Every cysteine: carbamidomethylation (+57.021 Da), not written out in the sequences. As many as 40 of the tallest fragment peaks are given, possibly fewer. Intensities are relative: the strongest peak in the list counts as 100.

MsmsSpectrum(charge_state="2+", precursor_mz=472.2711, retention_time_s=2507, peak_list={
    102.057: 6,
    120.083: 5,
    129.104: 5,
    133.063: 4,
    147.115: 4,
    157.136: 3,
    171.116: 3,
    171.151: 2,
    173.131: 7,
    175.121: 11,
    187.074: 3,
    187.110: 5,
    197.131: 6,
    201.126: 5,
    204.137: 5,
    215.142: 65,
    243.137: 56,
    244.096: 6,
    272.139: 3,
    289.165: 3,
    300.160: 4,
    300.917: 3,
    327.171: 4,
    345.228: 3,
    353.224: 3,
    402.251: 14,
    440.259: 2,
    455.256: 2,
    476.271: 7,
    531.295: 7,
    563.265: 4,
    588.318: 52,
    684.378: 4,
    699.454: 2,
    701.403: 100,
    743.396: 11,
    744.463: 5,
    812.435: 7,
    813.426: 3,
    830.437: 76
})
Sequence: IELGELNR (almost certain, 99%)
Mods: none
Molecular formula: C40H70N12O14
Monoisotopic mass: 942.5134 Da
Precursor mass error: +15.0 ppm
Explained intensity: 65%
Bond coverage: 6 of 7
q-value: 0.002
Source protein: Tagatose-6-phosphate kinase (pfkB, A0AAW9JNJ3)
Location: 20-27
Residues whose order the peaks leave open: I1-E2
Labelled peaks:
  102.057 immonium E
  171.116 int(LG)
  175.121 y1
  187.074 int(GE)
  215.142 a2
  243.137 b2
  272.139 y2-NH3
  289.165 y2
  300.160 int(ELG)
  402.251 y3
  531.295 y4
  588.318 y5
  684.378 y6-NH3
  701.403 y6
  812.435 y7-H2O
  813.426 y7-NH3

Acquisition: The sample: material: bacterial cells; medium: meat simulation medium; time: exponential growth phase. Enzyme: trypsin. Setup: Q Exactive HF-X, HCD.